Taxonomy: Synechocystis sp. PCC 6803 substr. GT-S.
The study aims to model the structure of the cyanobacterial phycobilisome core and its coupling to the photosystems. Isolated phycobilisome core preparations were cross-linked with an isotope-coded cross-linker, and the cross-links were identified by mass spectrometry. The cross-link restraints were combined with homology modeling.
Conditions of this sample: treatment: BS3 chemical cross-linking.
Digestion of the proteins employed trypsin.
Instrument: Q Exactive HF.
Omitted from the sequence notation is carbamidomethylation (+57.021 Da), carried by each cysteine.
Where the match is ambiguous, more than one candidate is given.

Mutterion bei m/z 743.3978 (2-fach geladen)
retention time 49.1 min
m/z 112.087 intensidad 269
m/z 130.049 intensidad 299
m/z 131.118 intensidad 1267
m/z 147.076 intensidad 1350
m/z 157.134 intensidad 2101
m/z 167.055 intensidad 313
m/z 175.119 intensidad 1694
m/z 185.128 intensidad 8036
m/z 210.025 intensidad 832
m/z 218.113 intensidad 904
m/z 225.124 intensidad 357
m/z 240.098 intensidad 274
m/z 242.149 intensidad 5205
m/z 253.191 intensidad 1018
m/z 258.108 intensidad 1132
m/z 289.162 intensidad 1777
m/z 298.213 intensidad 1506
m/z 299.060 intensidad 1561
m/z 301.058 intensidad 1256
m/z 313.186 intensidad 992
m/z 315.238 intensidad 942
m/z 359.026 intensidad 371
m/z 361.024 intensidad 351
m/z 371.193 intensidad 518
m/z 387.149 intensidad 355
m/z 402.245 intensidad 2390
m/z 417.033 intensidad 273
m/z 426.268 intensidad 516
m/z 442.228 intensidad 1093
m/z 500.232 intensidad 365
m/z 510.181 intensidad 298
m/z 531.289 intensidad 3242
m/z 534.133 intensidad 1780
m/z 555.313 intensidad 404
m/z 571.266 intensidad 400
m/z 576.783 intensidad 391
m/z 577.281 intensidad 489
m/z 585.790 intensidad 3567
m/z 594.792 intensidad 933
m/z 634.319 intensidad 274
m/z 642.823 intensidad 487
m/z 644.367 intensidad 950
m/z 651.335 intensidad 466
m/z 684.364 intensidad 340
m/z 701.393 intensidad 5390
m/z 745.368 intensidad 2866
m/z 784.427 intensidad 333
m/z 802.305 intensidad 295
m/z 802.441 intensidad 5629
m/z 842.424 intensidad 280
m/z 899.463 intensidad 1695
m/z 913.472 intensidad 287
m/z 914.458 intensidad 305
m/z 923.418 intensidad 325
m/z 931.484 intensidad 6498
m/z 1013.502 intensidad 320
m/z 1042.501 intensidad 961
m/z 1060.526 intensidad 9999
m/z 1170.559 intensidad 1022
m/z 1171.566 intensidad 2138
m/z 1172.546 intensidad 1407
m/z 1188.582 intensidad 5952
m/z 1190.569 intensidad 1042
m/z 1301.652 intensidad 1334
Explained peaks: {"175.119": "y1", "289.162": "y2", "402.245": "y3", "531.289": "y4", "644.367": "y5", "701.393": "y6", "802.441": "y7", "931.484": "y8", "1060.526": "y9", "1188.582": "y10", "594.792": "y10++", "651.335": "y11++", "185.128": "b2", "298.213": "b3", "426.268": "b4", "555.313": "b5", "842.424": "b8", "784.427": "y7-H2O", "913.472": "y8-H2O", "914.458": "y8-NH3", "1171.566": "y10-NH3", "585.790": "y10-H2O++", "642.823": "y11-NH3++", "157.134": "a2", "240.098": "internal QE-H2O", "242.149": "internal IQ", "258.108": "internal QE", "313.186": "internal AIQ", "371.193": "internal IQE", "387.149": "internal QEE", "442.228": "internal AIQE", "500.232": "internal IQEE", "112.087": "imm(R-NH3)"}
Interpretation: IAIQEETGLEINR
Match confidence: 0.99
Modified residues: none
Molecular formula: C63H108N18O23
Precursor error: -1.6 ppm
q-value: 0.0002
Source protein: Glycogen synthase 1 (glgA1, P74521)
Species: Synechocystis sp.
Residues the ladder does not order: I1-A2